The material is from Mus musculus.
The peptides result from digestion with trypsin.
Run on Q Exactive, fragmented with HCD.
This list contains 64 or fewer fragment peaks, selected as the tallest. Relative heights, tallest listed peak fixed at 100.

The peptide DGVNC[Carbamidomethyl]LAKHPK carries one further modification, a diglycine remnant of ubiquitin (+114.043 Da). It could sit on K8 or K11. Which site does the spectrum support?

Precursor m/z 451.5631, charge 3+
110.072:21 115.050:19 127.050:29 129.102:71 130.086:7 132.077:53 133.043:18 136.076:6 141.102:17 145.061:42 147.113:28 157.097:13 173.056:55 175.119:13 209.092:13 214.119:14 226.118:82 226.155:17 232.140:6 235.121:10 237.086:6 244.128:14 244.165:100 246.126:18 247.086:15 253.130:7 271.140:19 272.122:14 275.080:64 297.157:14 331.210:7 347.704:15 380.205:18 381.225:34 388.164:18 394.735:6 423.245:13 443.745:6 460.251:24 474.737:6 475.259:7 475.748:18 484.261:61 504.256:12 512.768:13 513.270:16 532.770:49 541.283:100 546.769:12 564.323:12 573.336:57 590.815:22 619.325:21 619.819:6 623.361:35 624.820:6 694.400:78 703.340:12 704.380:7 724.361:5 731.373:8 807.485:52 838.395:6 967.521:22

It sits on K8: DGVNC[Carbamidomethyl]LAK[GG]HPK. A fit to y1 at 147.113, y2 at 244.165 and y3 at 381.225 is obtained with K8 and not with K11.

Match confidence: very high, 99%
Peak labels: imm. H at 110.072, y1-H2O at 129.102, y1-NH3 at 130.086, imm. C(cam) at 133.043, a2 at 145.061, y1 at 147.113, int(GV) at 157.097, b2 at 173.056, int(VN) at 214.119, y2-H2O at 226.155, int(HP) at 235.121, a3 at 244.128, y2 at 244.165, int(NC[Carbamidomethyl]-CO) at 247.086, int(GVN) at 271.140, b3 at 272.122, int(NC[Carbamidomethyl]) at 275.080, y5^2 at 347.704, int(K[GG]H) at 380.205, y3 at 381.225, int(NC[Carbamidomethyl]L) at 388.164, y7-NH3^2 at 475.748, y7^2 at 484.261, y8-NH3^2 at 532.770, y8^2 at 541.283, int(LAK[GG]H) at 564.323, y9^2 at 590.815, y10^2 at 619.325, y4 at 623.361, y5 at 694.400, y6 at 807.485, y7 at 967.521